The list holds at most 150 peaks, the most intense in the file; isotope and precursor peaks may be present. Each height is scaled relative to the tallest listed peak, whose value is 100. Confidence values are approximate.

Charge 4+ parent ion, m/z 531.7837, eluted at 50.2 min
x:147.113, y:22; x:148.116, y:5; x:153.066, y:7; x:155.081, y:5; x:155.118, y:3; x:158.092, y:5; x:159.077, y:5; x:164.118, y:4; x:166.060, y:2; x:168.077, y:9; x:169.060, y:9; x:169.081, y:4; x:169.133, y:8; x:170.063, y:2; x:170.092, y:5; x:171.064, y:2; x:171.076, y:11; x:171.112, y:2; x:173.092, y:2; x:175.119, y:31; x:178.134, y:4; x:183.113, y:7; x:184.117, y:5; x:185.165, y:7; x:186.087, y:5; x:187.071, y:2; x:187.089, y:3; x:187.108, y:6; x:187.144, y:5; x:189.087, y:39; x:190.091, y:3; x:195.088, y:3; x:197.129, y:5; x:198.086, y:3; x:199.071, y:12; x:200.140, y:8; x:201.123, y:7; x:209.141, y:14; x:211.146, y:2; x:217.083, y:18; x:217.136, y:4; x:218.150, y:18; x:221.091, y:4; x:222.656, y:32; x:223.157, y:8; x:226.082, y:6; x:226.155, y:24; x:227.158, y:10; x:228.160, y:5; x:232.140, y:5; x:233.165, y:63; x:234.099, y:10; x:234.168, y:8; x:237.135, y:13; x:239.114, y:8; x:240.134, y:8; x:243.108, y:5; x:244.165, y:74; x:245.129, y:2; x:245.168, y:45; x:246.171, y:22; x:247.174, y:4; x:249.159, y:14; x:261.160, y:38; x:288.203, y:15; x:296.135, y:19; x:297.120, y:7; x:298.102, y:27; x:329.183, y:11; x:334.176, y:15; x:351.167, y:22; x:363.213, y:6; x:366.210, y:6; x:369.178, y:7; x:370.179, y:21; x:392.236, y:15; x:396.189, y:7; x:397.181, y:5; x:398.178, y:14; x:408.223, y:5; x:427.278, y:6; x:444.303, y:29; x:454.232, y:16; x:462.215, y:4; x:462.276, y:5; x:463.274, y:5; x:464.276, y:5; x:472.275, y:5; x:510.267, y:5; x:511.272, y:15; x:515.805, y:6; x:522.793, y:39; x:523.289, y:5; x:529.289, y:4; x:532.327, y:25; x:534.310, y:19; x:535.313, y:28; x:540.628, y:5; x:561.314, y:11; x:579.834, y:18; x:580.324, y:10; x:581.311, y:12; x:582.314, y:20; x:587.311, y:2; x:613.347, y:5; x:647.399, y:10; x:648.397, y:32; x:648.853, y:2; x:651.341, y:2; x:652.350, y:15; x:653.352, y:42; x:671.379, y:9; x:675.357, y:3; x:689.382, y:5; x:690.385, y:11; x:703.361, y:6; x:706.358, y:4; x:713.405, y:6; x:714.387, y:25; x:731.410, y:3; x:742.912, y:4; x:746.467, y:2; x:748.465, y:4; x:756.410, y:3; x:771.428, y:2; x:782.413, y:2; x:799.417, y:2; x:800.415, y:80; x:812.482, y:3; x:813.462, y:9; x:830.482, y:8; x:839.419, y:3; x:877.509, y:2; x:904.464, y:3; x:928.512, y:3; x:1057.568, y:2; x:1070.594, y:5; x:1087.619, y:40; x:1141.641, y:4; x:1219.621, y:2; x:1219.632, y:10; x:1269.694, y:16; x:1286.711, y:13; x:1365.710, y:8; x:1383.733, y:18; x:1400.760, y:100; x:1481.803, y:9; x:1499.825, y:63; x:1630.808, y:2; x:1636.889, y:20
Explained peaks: 175.12 [y1 +R]; 288.20 [y2 +L]; 444.30 [y3 +R]; 222.66 [y3^2+]; 731.41 [y6 +TAD]; 366.21 [y6^2+]; 830.48 [y7 +V]; 515.81 [y9^2+ +SL]; 1087.62 [y10 +G]; 363.21 [y10^3+]; 579.83 [y11^2+ +A]; 1286.71 [y12 +Q]; 1400.76 [y13 +N]; 1499.83 [y14 +V]; 1636.89 [y15 +H]; 217.08 [b2 +DT]; 158.09 [y1-NH3]; 427.28 [y3-NH3]; 613.35 [y5-NH3]; 713.41 [y6-H2O]; 714.39 [y6-NH3]; 812.48 [y7-H2O]; 813.46 [y7-NH3]; 1070.59 [y10-NH3]; 535.31 [y10-H2O^2+]; 1141.64 [y11-NH3]; 1269.69 [y12-NH3]; 1383.73 [y13-NH3]; 1481.80 [y14-H2O]; 199.07 [b2-H2O]; 369.18 [b4-H2O]; 706.36 [b7-H2O]; 189.09 [a2]; 296.14 [internal GTH]; 329.18 [internal AGSL]; 190.09 [a2 isotope]; 223.16 [y3^2+ isotope]
Candidates, best first:
1) DTLGTHVNQAGSLVTADRLR (confident)
Modified residues: none; Chemical formula: C88H150N30O31; Monoisotopic mass: 2123.1083 Da; Error: -1.2 ppm; Bond coverage: 13 of 19; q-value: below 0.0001; Taxon: Priestia megaterium
Further peaks fit a co-eluting peptide: IFLYGAKPGIADEAK [z=3] - 147.11 [y1]; 218.15 [y2]; 261.16 [b2]; 703.36 [y7]; 800.42 [y8]; 928.51 [y9]; 1219.63 [y12]

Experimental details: Sample species: Priestia megaterium NBRC 15308 = ATCC 14581. The study examines the expression of two isoleucyl-tRNA synthetase genes (ileS1, constitutive; ileS2, stress-induced and conferring mupirocin resistance) in Priestia megaterium. Cells were grown under control conditions and with mupirocin, and their proteomes were analysed. Experimental condition: strain: NBRC 15308 (ATCC 14581). The digest was prepared with trypsin. These spectra were measured on Q Exactive.